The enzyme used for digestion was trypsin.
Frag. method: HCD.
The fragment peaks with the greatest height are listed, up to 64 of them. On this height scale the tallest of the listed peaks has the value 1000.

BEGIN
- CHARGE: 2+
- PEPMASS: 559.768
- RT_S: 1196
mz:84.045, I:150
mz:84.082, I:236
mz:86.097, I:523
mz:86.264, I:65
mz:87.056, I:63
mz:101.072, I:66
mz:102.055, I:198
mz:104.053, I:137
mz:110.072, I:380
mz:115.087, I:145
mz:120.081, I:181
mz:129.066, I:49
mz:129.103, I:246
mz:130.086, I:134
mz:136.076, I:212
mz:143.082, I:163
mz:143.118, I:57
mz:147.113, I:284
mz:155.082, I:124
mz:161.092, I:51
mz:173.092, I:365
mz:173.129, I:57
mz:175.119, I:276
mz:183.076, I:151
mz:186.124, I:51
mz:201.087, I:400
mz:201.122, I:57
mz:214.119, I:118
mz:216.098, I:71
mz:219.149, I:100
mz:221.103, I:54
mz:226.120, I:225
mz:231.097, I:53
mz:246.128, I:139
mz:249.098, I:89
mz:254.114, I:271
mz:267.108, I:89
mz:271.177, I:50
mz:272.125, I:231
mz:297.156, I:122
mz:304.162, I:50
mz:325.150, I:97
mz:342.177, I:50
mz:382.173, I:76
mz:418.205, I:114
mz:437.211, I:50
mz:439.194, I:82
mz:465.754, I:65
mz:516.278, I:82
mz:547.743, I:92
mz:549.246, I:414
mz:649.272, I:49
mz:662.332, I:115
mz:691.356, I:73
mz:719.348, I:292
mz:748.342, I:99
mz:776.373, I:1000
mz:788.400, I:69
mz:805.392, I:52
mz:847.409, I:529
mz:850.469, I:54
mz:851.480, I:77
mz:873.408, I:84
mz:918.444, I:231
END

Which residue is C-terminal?
Arginine [R].

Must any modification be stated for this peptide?
None.

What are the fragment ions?
y7 at 776.373; y8 at 847.409; immonium L/I at 86.097; y4 at 549.246; b2 at 201.087; a2 at 173.092; y6 at 719.348; y1 at 175.119; b3-H2O at 254.114; b3 at 272.125; y9 at 918.444; a1 at 102.055; int. AA at 143.082; b2-H2O at 183.076; immonium E-H2O at 84.045; int. AA-CO at 115.087; immonium M at 104.053; int. AAA at 214.119; y5 at 662.332; y3 at 418.205; b4-H2O at 325.150; b6-H2O at 439.194; b5-H2O at 382.173; int. AG-CO at 101.072; immonium N at 87.056; y2 at 304.162; int. AG at 129.066

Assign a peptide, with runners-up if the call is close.
EAAAGGIMNER
ID confidence: 99%
Also possible: none found

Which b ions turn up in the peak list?
b2 and b3.

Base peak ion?
The ion y7 gives the peak at m/z 776.373; it corresponds to the last 7 residues (GGIMNER), charge 1+.